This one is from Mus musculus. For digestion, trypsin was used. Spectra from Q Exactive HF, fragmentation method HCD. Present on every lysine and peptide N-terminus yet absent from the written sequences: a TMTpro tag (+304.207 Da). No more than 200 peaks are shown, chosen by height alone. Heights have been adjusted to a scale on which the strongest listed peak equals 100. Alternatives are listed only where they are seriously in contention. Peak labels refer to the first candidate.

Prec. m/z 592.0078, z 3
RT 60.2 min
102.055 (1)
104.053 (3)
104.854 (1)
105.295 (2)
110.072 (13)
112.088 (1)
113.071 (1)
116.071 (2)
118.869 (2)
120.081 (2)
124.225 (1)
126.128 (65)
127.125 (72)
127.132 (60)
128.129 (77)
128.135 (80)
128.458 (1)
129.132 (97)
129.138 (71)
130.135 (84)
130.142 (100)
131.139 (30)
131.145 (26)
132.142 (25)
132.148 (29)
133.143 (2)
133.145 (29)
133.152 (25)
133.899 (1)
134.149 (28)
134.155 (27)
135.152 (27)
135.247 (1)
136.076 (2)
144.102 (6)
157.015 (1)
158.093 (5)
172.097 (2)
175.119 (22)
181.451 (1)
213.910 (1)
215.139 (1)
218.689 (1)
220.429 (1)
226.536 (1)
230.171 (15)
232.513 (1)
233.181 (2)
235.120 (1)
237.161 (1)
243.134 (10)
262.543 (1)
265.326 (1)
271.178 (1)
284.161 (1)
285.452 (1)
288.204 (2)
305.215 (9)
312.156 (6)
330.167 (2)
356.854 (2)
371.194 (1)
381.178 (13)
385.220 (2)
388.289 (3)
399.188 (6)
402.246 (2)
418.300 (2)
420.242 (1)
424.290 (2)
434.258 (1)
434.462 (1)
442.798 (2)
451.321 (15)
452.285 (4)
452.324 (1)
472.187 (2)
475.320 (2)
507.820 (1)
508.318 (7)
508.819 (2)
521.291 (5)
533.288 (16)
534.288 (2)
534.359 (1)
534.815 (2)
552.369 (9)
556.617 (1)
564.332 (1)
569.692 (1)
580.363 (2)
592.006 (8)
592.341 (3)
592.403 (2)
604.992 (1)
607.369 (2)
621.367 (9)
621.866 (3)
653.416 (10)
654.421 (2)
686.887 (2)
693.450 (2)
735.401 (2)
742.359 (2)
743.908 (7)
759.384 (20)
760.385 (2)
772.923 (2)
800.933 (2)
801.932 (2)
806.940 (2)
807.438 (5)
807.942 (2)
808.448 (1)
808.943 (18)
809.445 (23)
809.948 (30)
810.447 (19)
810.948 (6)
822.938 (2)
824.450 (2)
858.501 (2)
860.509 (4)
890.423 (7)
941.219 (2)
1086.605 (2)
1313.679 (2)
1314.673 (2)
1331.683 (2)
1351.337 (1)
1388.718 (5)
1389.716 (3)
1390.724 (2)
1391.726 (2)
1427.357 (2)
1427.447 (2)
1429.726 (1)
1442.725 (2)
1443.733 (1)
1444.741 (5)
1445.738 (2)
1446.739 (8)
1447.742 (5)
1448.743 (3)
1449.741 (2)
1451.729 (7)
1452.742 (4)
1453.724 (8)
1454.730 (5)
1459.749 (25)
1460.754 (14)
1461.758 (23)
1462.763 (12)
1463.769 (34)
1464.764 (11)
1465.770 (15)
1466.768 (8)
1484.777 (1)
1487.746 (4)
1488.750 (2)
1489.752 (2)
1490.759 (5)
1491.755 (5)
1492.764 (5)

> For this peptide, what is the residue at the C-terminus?
Arginine, written R.

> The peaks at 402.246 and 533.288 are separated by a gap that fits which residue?
The interval measures 131.042 and matches methionine (M), residue mass 131.040.

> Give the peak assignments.
mz,ion
175.119,y1
288.204,y2
402.246,y3
533.288,y4
759.384,y6
890.423,y7
452.285,b1
442.798,b2^2+
508.318,b3^2+
621.367,b5^2+
686.887,b6^2+
743.908,b7^2+
158.093,y1-17
271.178,y2-17
385.220,y3-17
742.359,y6-17
371.194,y6-18^2+
735.401,b7-17^2+
424.290,a1
592.006,prec^3+
472.187,int PEMN
102.055,imm. E
104.053,imm. M
112.088,imm. R-17
120.081,imm. F
305.215,intact tag
126.128,reporter ion
127.125,reporter ion
127.132,reporter ion
128.129,reporter ion
128.135,reporter ion
129.132,reporter ion
129.138,reporter ion
130.135,reporter ion
130.142,reporter ion
131.139,reporter ion
131.145,reporter ion
132.142,reporter ion
132.148,reporter ion
133.143,reporter ion
133.145,reporter ion
133.152,reporter ion
134.149,reporter ion
134.155,reporter ion
135.152,reporter ion
508.819,b3^2+ isotope
534.288,y4 isotope
592.341,prec^3+ isotope
621.866,b5^2+ isotope
760.385,y6 isotope

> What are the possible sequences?
FKMPEMNIR (99%)

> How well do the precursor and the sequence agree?
The calculated m/z is 592.0048, so the error is +5.0 ppm.

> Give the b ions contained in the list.
b1, b2, b3, b5, b6 and b7.

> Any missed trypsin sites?
1 left uncut: after K2.